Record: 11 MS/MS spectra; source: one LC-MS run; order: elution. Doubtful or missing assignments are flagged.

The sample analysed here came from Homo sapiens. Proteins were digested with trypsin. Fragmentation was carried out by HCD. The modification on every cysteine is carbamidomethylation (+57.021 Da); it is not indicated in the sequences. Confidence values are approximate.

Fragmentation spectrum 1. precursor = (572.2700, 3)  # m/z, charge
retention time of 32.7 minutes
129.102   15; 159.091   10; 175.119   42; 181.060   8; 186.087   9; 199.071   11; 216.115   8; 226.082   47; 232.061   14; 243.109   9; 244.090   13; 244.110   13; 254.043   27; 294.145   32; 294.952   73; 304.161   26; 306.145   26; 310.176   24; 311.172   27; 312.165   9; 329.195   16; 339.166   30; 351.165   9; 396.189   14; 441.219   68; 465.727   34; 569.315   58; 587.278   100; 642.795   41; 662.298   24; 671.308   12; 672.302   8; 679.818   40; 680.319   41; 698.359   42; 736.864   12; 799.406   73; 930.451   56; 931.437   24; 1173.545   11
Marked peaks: 175.119 -> y1 +R | 304.161 -> y2 +E | 441.219 -> y3 +H | 569.315 -> y4 +K | 698.359 -> y5 +Q(deam) | 799.406 -> y6 +T | 930.451 -> y7 +M | 465.727 -> y7++ | 1173.545 -> y9 +GW | 587.278 -> y9++ | 679.818 -> y11++ +GQ | 244.090 -> b2 +EN | 642.795 -> y10-NH3++ | 671.308 -> y11-NH3++ | 226.082 -> b2-H2O | 339.166 -> b3-H2O | 396.189 -> b4-H2O | 186.087 -> int(GQ) | 216.115 -> int(GW-CO) | 243.109 -> int(GQG) | 244.110 -> int(GW) | 159.091 -> imm. W | 680.319 -> y11++ isotope
Possible sequences:
* ENLGQGWMTQ(deam)KHER - 0.99
Calculated monoisotopic mass: 1713.7893 Da
Species: Homo sapiens
Observed mass: 1713.788 Da
Stretches of unproven order: E1-N2, G4-Q5, G6-W7

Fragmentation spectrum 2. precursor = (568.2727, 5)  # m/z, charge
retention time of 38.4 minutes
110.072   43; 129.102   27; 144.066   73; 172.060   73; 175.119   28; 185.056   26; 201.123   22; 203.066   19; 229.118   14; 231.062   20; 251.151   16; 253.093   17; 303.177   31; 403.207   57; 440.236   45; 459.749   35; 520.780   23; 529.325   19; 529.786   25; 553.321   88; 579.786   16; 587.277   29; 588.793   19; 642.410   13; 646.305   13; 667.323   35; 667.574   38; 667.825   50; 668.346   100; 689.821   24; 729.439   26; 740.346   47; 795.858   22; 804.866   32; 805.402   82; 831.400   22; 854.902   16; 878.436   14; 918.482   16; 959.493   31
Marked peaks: 175.119 -> y1 +R | 303.177 -> y2 +Q | 440.236 -> y3 +H | 553.321 -> y4 +L | 668.346 -> y5 +D | 805.402 -> y6 +H | 403.207 -> y6++ | 918.482 -> y7 +I | 459.749 -> y7++ | 588.793 -> y9++ +EE | 646.305 -> y10++ +D | 689.821 -> y11++ +S | 740.346 -> y12++ +T | 804.866 -> y13++ +E | 172.060 -> b1 +(ac)-E | 579.786 -> y9-H2O++ | 795.858 -> y13-H2O++ | 144.066 -> a1 | 185.056 -> int(DS-H2O) | 201.123 -> int(SI) | 203.066 -> int(DS) | 229.118 -> int(VE) | 231.062 -> int(DD) | 251.151 -> int(IH) | 253.093 -> int(HD) | 529.325 -> int(RPFK) | 110.072 -> imm. H
Possible sequences:
* (ac)-EDDSIRPFKVETSDEEIHDLHQR - 0.99
Calculated monoisotopic mass: 2836.3264 Da
Species: Homo sapiens
Observed mass: 2836.327 Da
Stretches of unproven order: D2-V10

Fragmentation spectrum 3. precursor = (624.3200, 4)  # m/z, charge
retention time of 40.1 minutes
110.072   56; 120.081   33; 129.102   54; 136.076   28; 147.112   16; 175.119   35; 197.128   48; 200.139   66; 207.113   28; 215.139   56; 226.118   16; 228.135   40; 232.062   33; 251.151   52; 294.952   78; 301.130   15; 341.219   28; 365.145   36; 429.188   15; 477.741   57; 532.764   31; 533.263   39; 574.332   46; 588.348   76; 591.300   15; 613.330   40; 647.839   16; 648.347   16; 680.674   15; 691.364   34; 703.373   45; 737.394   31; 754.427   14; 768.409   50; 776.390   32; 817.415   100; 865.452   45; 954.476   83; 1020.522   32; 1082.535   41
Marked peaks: 175.119 -> y1 +R | 588.348 -> y5 | 703.373 -> y6 +D | 817.415 -> y7 +N | 954.476 -> y8 +H | 477.741 -> y8++ | 1082.535 -> y9 +Q | 591.300 -> y10++ +V | 647.839 -> y11++ +L | 691.364 -> y12++ +S | 680.674 -> y17+++ | 532.764 -> y9-H2O++ | 533.263 -> y9-NH3++ | 574.332 -> b5-H2O | 737.394 -> b6-H2O | 865.452 -> b7-H2O | 215.139 -> a2 | 200.139 -> int(VQ-CO) | 228.135 -> int(VQ) | 251.151 -> int(LH) | 301.130 -> int(HY) | 341.219 -> int(LVQ) | 429.188 -> int(HYQ) | 110.072 -> imm. H | 136.076 -> imm. Y | 648.347 -> y11++ isotope
Possible sequences:
* ELVLHYQQ(deam)TSLVQHNDSLNVR - 0.75
* ELVLHYQQTSLVQHNDSLNVR at M+1 - 0.10
* ELVLHYQ(deam)QTSLVQHNDSLNVR - 0.10
Species: Homo sapiens
Observed mass: 2493.251 Da

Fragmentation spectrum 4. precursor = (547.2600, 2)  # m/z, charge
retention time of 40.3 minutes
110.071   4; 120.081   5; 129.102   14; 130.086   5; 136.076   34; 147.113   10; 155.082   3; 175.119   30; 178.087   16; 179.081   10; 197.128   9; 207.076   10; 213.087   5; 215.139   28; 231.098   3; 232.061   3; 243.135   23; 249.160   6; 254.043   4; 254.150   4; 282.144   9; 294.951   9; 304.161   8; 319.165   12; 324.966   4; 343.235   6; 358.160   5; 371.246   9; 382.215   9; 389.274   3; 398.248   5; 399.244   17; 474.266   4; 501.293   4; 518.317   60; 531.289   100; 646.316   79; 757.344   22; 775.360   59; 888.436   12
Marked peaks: 175.119 -> y1 +R | 304.161 -> y2 +E | 474.266 -> y4 +GL | 531.289 -> y5 +G | 646.316 -> y6 +D | 775.360 -> y7 +E | 888.436 -> y8 +L | 319.165 -> b2 +(ac)-YL | 757.344 -> y7-H2O | 178.087 -> a1 | 215.139 -> int(LE-CO) | 243.135 -> int(LE) | 358.160 -> int(LED) | 136.076 -> imm. Y
Possible sequences:
* (ac)-YLEDGGLER - 0.99
Calculated monoisotopic mass: 1092.5088 Da
Species: Homo sapiens
Observed mass: 1092.505 Da
Stretches of unproven order: G6-L7

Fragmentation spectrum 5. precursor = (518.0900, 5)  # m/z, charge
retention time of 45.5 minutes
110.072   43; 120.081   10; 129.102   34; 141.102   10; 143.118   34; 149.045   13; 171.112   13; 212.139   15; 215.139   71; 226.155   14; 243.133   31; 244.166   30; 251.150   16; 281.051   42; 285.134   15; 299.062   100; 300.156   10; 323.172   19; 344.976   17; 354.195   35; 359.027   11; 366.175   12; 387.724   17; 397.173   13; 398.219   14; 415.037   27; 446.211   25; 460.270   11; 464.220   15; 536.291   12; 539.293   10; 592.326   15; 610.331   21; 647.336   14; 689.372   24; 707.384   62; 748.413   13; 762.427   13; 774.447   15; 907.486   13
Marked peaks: 244.166 -> y2 +PK | 539.293 -> y5 +GHT | 610.331 -> y6 +A | 707.384 -> y7 +P | 354.195 -> y7++ | 129.102 -> y1-H2O | 226.155 -> y2-H2O | 592.326 -> y6-H2O | 689.372 -> y7-H2O | 762.427 -> b13-H2O++ | 300.156 -> int(EGL) | 323.172 -> int(PPQ) | 366.175 -> int(DIH) | 398.219 -> int(IHF) | 110.072 -> imm. H | 120.081 -> imm. F
Possible sequences:
* (ac)-IEGLDIHFIHVKPPQLPAGHTPK - 0.60
* other - 0.40
Observed mass: 2585.414 Da

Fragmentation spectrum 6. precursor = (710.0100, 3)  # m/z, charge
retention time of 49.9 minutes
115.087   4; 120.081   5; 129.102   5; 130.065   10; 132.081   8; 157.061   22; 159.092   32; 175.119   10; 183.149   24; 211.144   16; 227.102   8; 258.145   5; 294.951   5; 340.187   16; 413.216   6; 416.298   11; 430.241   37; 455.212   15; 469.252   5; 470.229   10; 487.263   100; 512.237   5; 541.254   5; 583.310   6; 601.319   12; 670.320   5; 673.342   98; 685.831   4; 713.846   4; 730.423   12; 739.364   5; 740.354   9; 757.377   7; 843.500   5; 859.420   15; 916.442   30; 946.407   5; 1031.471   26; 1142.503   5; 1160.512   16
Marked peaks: 175.119 -> y1 +R | 430.241 -> y4 +PGT | 487.263 -> y5 +G | 673.342 -> y6 +W | 859.420 -> y7 +W | 916.442 -> y8 +G | 1031.471 -> y9 +D | 1160.512 -> y10 +E | 685.831 -> y12++ +PL | 413.216 -> y4-NH3 | 469.252 -> y5-H2O | 1142.503 -> y10-H2O | 740.354 -> b6-H2O | 258.145 -> a2 | 183.149 -> int(LP-CO) | 211.144 -> int(LP) | 340.187 -> int(PLE) | 455.212 -> int(PLED) | 512.237 -> int(PLEDG) | 159.092 -> imm. W
Possible sequences:
* (ac)-DKEETLPLEDGWWGPGTR - 0.90
Calculated monoisotopic mass: 2126.9909 Da
Species: Homo sapiens
Observed mass: 2127.008 Da
Stretches of unproven order: D1-L6, P7-L8, P15-T17

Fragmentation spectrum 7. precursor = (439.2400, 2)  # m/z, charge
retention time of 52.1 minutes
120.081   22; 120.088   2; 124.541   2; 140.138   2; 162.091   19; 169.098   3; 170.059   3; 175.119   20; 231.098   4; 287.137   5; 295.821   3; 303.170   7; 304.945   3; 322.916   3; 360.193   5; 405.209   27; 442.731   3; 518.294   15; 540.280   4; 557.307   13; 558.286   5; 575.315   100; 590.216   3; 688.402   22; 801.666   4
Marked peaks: 175.119 -> y1 +R | 405.209 -> y3 +TE | 518.294 -> y4 +L | 575.315 -> y5 +G | 688.402 -> y6 +L | 303.170 -> b2 +(ac)-FL | 360.193 -> b3 +G | 287.137 -> y2-NH3 | 557.307 -> y5-H2O | 558.286 -> y5-NH3 | 162.091 -> a1 | 231.098 -> int(TE) | 120.081 -> imm. F
Possible sequences:
* (ac)-FLGLTER - 0.90
Calculated monoisotopic mass: 876.4705 Da
Species: Homo sapiens
Observed mass: 876.465 Da
Stretches of unproven order: T5-E6

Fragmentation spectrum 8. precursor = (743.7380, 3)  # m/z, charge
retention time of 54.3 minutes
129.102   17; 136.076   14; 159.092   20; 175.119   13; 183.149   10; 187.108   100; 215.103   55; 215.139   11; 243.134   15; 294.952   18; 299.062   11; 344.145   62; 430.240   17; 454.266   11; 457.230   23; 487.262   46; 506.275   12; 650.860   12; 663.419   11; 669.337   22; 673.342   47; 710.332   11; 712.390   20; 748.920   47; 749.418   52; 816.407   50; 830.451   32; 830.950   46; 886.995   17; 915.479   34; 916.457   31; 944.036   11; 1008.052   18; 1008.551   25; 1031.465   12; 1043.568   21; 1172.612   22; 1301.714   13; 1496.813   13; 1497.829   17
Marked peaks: 175.119 -> y1 +R | 506.275 -> y4 +SLM | 669.337 -> y5 +Y | 816.407 -> y6 +F | 915.479 -> y7 +V | 1043.568 -> y8 +K | 1172.612 -> y9 +E | 650.860 -> y10++ +K | 1496.813 -> y12 +PV | 748.920 -> y12++ | 830.451 -> y13++ +Y | 886.995 -> y14++ +L | 1008.052 -> y16++ +EL | 215.103 -> b2 +DV | 344.145 -> b3 +E | 457.230 -> b4 +L | 187.108 -> a2 | 215.139 -> int(EL-CO) | 243.134 -> int(EL) | 454.266 -> int(PVKE) | 136.076 -> imm. Y | 749.418 -> y12++ isotope | 830.950 -> y13++ isotope | 1008.551 -> y16++ isotope | 1497.829 -> y12 isotope
Possible sequences:
* DVELLYPVKEKVFYSLMR - 0.99
Calculated monoisotopic mass: 2228.1915 Da
Species: Homo sapiens
Observed mass: 2228.192 Da
Stretches of unproven order: D1-V2, P7-V8, S15-M17

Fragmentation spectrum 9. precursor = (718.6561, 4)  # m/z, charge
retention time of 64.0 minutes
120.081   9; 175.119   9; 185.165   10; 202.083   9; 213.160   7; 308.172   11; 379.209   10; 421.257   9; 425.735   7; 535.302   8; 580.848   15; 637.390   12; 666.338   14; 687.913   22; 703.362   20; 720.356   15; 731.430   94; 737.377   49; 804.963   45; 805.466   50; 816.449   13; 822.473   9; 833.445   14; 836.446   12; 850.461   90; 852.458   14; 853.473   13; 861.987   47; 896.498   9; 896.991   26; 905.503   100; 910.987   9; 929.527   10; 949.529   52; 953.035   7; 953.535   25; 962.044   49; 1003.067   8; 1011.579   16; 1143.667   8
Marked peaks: 175.119 -> y1 +R | 379.209 -> y3 +FG | 580.848 -> y10++ | 637.390 -> y11++ +L | 687.913 -> y12++ +T | 731.430 -> y13++ +S | 804.963 -> y14++ +F | 861.987 -> y15++ +N | 905.503 -> y16++ +S | 962.044 -> y17++ +L | 1011.579 -> y18++ +V | 308.172 -> b3 +GLH | 421.257 -> b4 +L | 535.302 -> b5 +N | 666.338 -> b6 +M | 737.377 -> b7 +A | 850.461 -> b8 +L | 425.735 -> b8++ | 949.529 -> b9 +V | 703.362 -> y6-NH3 | 816.449 -> y7-NH3 | 929.527 -> y8-NH3 | 1143.667 -> y10-NH3 | 853.473 -> y15-NH3++ | 896.498 -> y16-H2O++ | 896.991 -> y16-NH3++ | 953.035 -> y17-H2O++ | 953.535 -> y17-NH3++ | 1003.067 -> y18-NH3++ | 720.356 -> b7-NH3 | 185.165 -> int(LV-CO) | 202.083 -> int(SN) | 213.160 -> int(LV) | 120.081 -> imm. F | 805.466 -> y14++ isotope
Possible sequences:
* GLHLNMALVLSNFSTLTLLLGQRFGR - 0.99
Calculated monoisotopic mass: 2870.5953 Da
Species: Homo sapiens
Observed mass: 2870.595 Da
Stretches of unproven order: G1-H3, T17-R23, F24-G25

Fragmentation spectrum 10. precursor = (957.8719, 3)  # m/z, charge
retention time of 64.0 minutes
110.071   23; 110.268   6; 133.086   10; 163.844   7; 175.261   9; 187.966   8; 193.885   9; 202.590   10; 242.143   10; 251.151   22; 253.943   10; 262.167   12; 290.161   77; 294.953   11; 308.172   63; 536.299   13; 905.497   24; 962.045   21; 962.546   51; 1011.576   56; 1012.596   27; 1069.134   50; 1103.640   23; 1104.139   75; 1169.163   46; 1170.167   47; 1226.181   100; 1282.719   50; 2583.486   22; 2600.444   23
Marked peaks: 905.497 -> y16++ | 962.045 -> y17++ +L | 1011.576 -> y18++ +V | 1103.640 -> y20++ +AL | 1226.181 -> y22++ +NM | 1282.719 -> y23++ +L | 308.172 -> b3 +GLH | 1169.163 -> b22++ | 290.161 -> b3-H2O | 251.151 -> int(LH) | 110.071 -> imm. H
Possible sequences:
* GLHLNMALVLSNFSTLTLLLGQRFGR - 0.90
Calculated monoisotopic mass: 2870.5953 Da
Species: Homo sapiens
Observed mass: 2870.594 Da
Stretches of unproven order: G1-H3, N5-M6, A7-L8, S11-Q22, R23-R26

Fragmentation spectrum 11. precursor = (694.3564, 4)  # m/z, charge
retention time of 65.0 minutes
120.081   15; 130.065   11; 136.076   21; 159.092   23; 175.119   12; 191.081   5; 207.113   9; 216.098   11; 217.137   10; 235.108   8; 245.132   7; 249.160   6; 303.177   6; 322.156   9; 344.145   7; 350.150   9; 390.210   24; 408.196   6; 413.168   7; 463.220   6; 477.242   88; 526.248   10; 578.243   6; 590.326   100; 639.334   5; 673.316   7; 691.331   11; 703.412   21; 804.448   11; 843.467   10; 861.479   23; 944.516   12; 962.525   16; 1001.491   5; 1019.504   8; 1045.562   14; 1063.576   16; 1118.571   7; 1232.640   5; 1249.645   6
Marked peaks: 175.119 -> y1 +R | 303.177 -> y2 +Q | 390.210 -> y3 +S | 477.242 -> y4 +S | 590.326 -> y5 +I | 703.412 -> y6 +I | 861.479 -> y8 +GT | 962.525 -> y9 +T | 1063.576 -> y10 +T | 1249.645 -> y11 +W | 235.108 -> b2 +FS | 463.220 -> b4 +LD | 578.243 -> b5 +D | 691.331 -> b6 +L | 1019.504 -> b9 +LTN | 1118.571 -> b10 +V | 843.467 -> y8-H2O | 944.516 -> y9-H2O | 1045.562 -> y10-H2O | 673.316 -> b6-H2O | 1001.491 -> b9-H2O | 207.113 -> a2 | 216.098 -> int(TN) | 217.137 -> int(ML-CO) | 245.132 -> int(ML) | 322.156 -> int(YW-CO) | 344.145 -> int(LDD) | 350.150 -> int(YW) | 408.196 -> int(MLY) | 120.081 -> imm. F | 136.076 -> imm. Y | 159.092 -> imm. W
Possible sequences:
* FSLDDLLTNVMLYWTTGTIISSQR - 0.99
Calculated monoisotopic mass: 2773.3997 Da
Species: Homo sapiens
Observed mass: 2773.396 Da
Stretches of unproven order: F1-S2, L3-D4, L7-N9, M11-Y13, G17-T18